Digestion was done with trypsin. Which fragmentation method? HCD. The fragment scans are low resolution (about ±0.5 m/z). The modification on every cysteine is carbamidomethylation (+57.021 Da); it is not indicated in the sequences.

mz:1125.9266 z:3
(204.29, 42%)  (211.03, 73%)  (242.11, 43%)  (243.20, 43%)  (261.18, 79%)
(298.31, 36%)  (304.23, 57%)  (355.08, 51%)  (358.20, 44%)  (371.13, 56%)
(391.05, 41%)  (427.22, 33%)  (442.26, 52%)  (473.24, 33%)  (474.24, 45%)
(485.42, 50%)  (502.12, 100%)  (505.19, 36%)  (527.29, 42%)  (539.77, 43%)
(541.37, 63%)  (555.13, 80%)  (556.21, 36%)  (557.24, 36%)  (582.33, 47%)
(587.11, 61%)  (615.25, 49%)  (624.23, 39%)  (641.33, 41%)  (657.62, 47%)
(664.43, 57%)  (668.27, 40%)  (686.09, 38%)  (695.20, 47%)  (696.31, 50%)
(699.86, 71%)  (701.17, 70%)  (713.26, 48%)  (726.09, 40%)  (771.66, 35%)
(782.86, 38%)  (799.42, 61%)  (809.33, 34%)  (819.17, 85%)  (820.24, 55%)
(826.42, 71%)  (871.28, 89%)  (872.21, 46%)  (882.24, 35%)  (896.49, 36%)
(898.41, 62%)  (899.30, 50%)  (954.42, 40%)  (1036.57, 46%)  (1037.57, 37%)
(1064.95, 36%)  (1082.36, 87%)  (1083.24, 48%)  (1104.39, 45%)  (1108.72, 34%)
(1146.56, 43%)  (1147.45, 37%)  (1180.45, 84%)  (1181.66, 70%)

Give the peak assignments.
y2	304.23
y5	713.26
y7	871.28
y10	1180.45
b3	298.31
b5	555.13
b6	668.27
b8	826.42
b10	1036.57
y5-H3PO4 or y11-H3PO4++	615.25
b5 isotope	556.21
y7 isotope	872.21
b10 isotope	1037.57

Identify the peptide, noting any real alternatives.
1) IALQELSAPLIPVFENITVM(+15.99)PLVGTIDT(+79.97)ER (good, 95%)

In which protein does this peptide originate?
RsbT co-antagonist protein RsbRA (rsbRA, P42409), residues 144 to 173.

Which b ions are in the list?
b3, b5, b6, b8 and b10.